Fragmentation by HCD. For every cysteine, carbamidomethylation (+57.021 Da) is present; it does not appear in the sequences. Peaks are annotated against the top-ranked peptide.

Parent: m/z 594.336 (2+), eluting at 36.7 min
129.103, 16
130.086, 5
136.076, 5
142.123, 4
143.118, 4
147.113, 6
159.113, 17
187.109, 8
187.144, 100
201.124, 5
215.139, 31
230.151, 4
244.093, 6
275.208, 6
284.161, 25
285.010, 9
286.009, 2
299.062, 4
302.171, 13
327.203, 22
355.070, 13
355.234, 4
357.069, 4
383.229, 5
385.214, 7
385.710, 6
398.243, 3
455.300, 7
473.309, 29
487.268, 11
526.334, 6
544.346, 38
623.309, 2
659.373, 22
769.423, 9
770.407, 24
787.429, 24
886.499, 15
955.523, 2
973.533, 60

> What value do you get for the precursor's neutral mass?
1186.657 Da, calculated as (m/z − 1.00728) × 2.

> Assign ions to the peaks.
mz,ion
187.144,a2
973.533,y9
544.346,y5
215.139,b2
473.309,y4
284.161,b3-H2O
770.407,y7-NH3
787.429,y7
327.203,int(PTK)
659.373,y6
159.113,int(SV-CO)
129.103,y1-H2O
886.499,y8
302.171,b3
487.268,y9++
769.423,y7-H2O
187.109,int(SV)
455.300,y4-H2O
385.214,y7-H2O++
147.113,y1
385.710,y7-NH3++
526.334,y5-H2O
244.093,int(QD)
275.208,y2
130.086,y1-NH3
201.124,int(LS)
383.229,b4-H2O
230.151,int(TK)
398.243,int(APTK)
955.523,y9-H2O

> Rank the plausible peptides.
TLSVQDAPTKK
Conf.: very high
Could also be: none

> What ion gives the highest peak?
The peak at m/z 187.144 is assigned to a2, which represents the first 2 residues (TL), charge 1+, minus CO.

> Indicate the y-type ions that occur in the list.
y1, y2, y4, y5, y6, y7, y8 and y9.

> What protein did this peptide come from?
Microprocessor complex subunit DGCR8 (DGCR8, Q8WYQ5), residues 491 to 501.

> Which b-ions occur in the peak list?
b2 and b3.